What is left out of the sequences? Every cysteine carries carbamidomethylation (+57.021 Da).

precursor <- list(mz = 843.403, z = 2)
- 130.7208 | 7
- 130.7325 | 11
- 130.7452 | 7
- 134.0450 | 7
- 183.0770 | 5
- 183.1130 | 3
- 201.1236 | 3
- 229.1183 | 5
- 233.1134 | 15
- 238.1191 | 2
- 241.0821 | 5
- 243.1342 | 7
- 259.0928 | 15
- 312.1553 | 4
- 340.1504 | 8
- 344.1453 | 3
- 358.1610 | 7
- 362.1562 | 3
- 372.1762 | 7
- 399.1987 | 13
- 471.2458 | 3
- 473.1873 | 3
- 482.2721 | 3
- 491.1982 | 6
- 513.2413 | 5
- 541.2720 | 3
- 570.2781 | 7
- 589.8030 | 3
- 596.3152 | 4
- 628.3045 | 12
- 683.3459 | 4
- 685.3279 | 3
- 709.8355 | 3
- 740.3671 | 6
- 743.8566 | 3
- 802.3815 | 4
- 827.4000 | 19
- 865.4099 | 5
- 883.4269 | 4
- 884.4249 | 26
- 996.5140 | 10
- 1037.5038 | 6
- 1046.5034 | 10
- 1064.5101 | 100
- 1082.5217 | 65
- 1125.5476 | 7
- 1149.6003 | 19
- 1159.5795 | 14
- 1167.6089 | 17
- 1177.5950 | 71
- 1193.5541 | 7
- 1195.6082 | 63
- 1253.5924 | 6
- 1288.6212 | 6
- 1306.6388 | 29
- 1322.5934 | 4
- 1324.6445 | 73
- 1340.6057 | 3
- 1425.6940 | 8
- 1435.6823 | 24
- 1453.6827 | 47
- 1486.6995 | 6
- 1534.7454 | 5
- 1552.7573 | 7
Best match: AQGPKGGSGSGPTIEEVD
Certainty: almost certain
PTMs: none; Intensity explained: 80%; Bonds covered: 12 of 17; Protein: Heat shock 70 kDa protein 1A (HSPA1A, P0DMV8); Residues: 624-641; Organism: Homo sapiens; Precursor neutral mass: 1684.791 Da
Peaks accounted for:
- 130.7208 | 7 ?
- 130.7325 | 11 ?
- 130.7452 | 7 ?
- 134.0450 | 7 y1
- 183.0770 | 5 b2-NH3
- 183.1130 | 3 ?
- 201.1236 | 3 int. EV-CO
- 229.1183 | 5 int. EV
- 233.1134 | 15 y2
- 238.1191 | 2 ?
- 241.0821 | 5 int. EE-H2O
- 243.1342 | 7 int. IE
- 259.0928 | 15 int. EE
- 312.1553 | 4 ?
- 340.1504 | 8 int. EEV-H2O
- 344.1453 | 3 y3-H2O
- 358.1610 | 7 int. EEV
- 362.1562 | 3 y3
- 372.1762 | 7 int. IEE
- 399.1987 | 13 ?
- 471.2458 | 3 int. IEEV
- 473.1873 | 3 y4-H2O
- 482.2721 | 3 b5
- 491.1982 | 6 y4
- 513.2413 | 5 ?
- 541.2720 | 3 ?
- 570.2781 | 7 int. PTIEE
- 589.8030 | 3 ?
- 596.3152 | 4 b7
- 628.3045 | 12 ?
- 683.3459 | 4 b8
- 685.3279 | 3 ?
- 709.8355 | 3 ?
- 740.3671 | 6 b9
- 743.8566 | 3 y16^2+
- 802.3815 | 4 y7
- 827.4000 | 19 b10
- 865.4099 | 5 ?
- 883.4269 | 4 ?
- 884.4249 | 26 b11
- 996.5140 | 10 ?
- 1037.5038 | 6 ?
- 1046.5034 | 10 ?
- 1064.5101 | 100 b13-H2O
- 1082.5217 | 65 b13
- 1125.5476 | 7 ?
- 1149.6003 | 19 ?
- 1159.5795 | 14 ?
- 1167.6089 | 17 a14
- 1177.5950 | 71 b14-H2O
- 1193.5541 | 7 ?
- 1195.6082 | 63 b14
- 1253.5924 | 6 ?
- 1288.6212 | 6 ?
- 1306.6388 | 29 b15-H2O
- 1322.5934 | 4 ?
- 1324.6445 | 73 b15
- 1340.6057 | 3 ?
- 1425.6940 | 8 a16
- 1435.6823 | 24 b16-H2O
- 1453.6827 | 47 b16
- 1486.6995 | 6 y16
- 1534.7454 | 5 b17-H2O
- 1552.7573 | 7 b17

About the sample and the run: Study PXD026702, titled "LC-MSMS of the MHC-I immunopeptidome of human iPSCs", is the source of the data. The biological material was derived from Homo sapiens. Sample details: strain: Fibro-iPSC; material: cells; treatment: untreated; extract: MHC class I immunoprecipitation (W6/32). Prep note: protease digestion skipped. Spectra from Q Exactive HF.